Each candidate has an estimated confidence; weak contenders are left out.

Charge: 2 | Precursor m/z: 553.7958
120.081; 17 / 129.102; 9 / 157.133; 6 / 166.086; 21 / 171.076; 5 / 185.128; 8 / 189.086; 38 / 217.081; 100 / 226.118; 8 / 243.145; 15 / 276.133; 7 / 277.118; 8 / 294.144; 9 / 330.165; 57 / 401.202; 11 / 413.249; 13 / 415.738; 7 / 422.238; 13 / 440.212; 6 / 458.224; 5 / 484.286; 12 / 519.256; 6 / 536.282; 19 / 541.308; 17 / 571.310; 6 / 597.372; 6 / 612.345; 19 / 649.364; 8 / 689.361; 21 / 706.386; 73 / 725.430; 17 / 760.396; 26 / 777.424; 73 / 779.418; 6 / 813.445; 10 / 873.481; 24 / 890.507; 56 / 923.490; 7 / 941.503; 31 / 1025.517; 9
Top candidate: SELAGLNKQF, 0.99
Modifications: none
Chemical formula: C49H79N13O16
Share of listed intensity explained: 87%
Bonds covered: 8 of 9
From protein: GRIP and coiled-coil domain-containing protein 2 (GCC2, Q8IWJ2)
Location: 406-415
Order not fixed by the main ion series: S1-E2
Annotated peaks:
120.081	imm F
157.133	internal LA-CO
166.086	y1
185.128	internal LA
189.086	a2
217.081	b2
243.145	internal NK
276.133	y2-H2O
277.118	y2-NH3
294.144	y2
330.165	b3
401.202	b4
413.249	internal GLNK
422.238	y3
440.212	b5-H2O
458.224	b5
484.286	internal LNKQ
519.256	y4-NH3
536.282	y4
571.310	b6
649.364	y5
689.361	y6-NH3
706.386	y6
760.396	y7-NH3
777.424	y7
813.445	b8
873.481	y8-NH3
890.507	y8
923.490	b9-H2O
941.503	b9

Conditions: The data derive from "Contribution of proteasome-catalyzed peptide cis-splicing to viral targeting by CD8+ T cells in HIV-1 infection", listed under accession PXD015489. The sample analysed here came from Homo sapiens. Sample conditions: strain: C8166; material: T cell line cells; treatment: HIV-1 IIIB infection; extract: HLA class I-bound peptides (W6/32 immunoprecipitation). Note that the peptides were measured with no protease digestion. Mass spectrometer used: Orbitrap Fusion Lumos.